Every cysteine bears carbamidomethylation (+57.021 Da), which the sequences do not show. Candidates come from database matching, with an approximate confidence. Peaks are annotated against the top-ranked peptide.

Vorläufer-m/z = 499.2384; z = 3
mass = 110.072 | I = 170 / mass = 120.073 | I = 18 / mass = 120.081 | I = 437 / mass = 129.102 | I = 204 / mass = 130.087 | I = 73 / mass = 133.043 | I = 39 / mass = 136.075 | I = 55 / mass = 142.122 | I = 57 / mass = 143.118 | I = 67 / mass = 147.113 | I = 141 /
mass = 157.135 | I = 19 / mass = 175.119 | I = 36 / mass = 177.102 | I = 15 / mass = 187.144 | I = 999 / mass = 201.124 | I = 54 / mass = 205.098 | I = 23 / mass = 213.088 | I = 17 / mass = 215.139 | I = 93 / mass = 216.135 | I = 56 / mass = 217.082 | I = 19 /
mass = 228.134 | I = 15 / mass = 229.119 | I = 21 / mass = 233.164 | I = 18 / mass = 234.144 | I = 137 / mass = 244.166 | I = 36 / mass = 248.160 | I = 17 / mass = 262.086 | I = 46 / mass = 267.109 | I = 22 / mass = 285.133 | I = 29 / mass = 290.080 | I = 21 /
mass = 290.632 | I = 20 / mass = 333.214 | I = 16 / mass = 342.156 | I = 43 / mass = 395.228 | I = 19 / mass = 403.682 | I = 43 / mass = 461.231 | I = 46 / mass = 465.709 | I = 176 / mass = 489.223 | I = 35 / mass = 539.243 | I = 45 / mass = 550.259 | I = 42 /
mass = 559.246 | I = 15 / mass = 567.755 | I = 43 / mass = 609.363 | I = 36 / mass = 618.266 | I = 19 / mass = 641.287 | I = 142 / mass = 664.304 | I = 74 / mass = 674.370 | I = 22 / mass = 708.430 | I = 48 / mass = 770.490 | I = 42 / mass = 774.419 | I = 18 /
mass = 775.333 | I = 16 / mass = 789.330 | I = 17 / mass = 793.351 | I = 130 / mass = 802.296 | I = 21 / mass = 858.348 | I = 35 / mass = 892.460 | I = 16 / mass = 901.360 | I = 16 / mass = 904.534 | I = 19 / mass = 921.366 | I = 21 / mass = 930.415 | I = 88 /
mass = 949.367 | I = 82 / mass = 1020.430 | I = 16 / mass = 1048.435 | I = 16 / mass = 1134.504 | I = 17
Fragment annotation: 147.113 y1, 234.144 y2, 333.214 y3, 664.304 y6, 793.351 y7, 930.415 y8, 465.709 y8^2+, 539.243 y9^2+, 1134.504 y10, 567.755 y10^2+, 641.287 y11^2+, 215.139 b2, 129.102 y1-H2O, 130.087 y1-NH3, 216.135 y2-H2O, 775.333 y7-H2O, 559.246 y10-NH3^2+, 187.144 a2, 177.102 int(FG-CO), 205.098 int(FG), 267.109 int(HE), 285.133 int(FH), 342.156 int(GFH), 489.223 int(FGFH), 110.072 imm H, 120.081 imm F, 133.043 imm C(cam)
Peptide: TLFGFHENGCVSK
Certainty: near certain, 99%
Also possible: none found
PTMs: only the fixed ones
Formula: C66H98N18O20S
Theoretical neutral mass: 1494.6925 Da
Mass error: +0.5 ppm
Intensity explained: 74%
Bond coverage: 9 of 12
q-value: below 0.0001
Protein: GDSL esterase/lipase APG (A0A3Q7FVV5)
Protein positions: 235-247

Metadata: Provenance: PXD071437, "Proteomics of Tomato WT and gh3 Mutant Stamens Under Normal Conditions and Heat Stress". Species: Solanum lycopersicum. The protease used was trypsin. The mass spectrometer was Q Exactive.